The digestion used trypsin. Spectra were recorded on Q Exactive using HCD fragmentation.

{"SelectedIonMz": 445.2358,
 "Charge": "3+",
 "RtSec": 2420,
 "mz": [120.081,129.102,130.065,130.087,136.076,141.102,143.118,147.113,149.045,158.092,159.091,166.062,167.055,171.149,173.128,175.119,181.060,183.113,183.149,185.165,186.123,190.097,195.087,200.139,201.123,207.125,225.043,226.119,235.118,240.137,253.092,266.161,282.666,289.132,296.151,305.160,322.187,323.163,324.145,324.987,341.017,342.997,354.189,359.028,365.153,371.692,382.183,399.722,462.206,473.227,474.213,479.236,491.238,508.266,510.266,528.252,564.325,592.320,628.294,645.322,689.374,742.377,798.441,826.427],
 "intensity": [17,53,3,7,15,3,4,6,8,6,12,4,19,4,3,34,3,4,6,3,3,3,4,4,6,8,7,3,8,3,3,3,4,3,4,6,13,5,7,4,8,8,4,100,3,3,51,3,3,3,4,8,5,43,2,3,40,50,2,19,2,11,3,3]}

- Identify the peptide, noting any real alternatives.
  (pyro)-QNRPLPHWFR
Reliability: 99%

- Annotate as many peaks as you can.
  382.183 → b3
592.320 → b5
508.266 → y3
564.325 → a5
175.119 → y1
645.322 → y4
120.081 → imm F
322.187 → y2
159.091 → imm W
742.377 → y5
235.118 → internal-PH
207.125 → internal-PH-CO
479.236 → b4
324.145 → internal-HW
305.160 → y2-NH3
158.092 → y1-NH3
323.163 → y4^2
491.238 → y3-NH3
296.151 → internal-HW-CO
354.189 → a3
798.441 → a7
371.692 → y5^2
826.427 → b7
462.206 → b4-NH3
365.153 → b3-NH3
689.374 → b6
628.294 → y4-NH3

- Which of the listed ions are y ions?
  y1, y2, y3, y4 and y5.

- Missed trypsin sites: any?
  It has none.